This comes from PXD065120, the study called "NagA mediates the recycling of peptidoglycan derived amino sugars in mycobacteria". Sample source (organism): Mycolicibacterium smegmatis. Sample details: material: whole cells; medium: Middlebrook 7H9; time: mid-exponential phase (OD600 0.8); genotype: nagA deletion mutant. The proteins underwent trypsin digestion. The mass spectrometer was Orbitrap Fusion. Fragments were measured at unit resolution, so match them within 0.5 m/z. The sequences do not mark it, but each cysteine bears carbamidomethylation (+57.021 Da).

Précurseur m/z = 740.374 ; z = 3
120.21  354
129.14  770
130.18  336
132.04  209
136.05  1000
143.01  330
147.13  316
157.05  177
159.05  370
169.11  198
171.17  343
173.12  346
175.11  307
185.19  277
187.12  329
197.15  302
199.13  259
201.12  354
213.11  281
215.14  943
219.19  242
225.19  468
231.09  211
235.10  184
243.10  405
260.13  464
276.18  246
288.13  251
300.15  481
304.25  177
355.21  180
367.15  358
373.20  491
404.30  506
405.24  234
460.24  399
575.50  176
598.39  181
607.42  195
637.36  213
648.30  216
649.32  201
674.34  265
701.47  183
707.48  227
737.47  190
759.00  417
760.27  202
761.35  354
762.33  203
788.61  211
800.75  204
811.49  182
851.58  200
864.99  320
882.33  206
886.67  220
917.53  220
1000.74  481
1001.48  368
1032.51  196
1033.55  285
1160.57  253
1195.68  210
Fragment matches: 147.13: y1 | 276.18: y2 | 373.20: y3 | 187.12: y3++ | 460.24: y4 | 674.34: y6 | 811.49: y7 | 882.33: y8 | 1160.57: y10 | 637.36: y11++ | 243.10: b2 | 300.15: b3 | 129.14: y1-H2O | 355.21: y3-H2O | 215.14: a2 | 120.21: immonium F
Best match: ELGLETVGFLMM[+15.9949]AHTISPEK
ID confidence: about even, 50%
Not ruled out: ELGLETVGFLM[+15.9949]MAHTISPEK (about even, 45%)
Protein: 4-hydroxy-2-oxovalerate aldolase 2 (bphI-2, A0R4S6)
Position in protein: 134-153
Organism: Mycolicibacterium smegmatis
Measured neutral mass: 2218.100 Da